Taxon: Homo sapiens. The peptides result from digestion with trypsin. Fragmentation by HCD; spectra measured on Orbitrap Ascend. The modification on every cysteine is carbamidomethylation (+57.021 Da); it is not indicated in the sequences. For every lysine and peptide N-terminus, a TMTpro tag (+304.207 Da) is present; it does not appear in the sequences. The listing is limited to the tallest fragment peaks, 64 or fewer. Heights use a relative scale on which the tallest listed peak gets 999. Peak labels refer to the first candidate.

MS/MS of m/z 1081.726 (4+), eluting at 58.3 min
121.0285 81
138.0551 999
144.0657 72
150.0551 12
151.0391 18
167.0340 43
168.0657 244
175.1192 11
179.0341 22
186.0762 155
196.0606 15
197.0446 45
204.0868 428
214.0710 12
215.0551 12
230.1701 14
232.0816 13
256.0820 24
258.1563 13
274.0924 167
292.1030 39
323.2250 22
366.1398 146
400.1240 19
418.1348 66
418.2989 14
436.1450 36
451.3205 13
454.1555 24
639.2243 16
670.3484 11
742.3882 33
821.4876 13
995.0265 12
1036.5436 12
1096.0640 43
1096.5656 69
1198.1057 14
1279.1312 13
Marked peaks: no assignments
Possible peptides: unidentified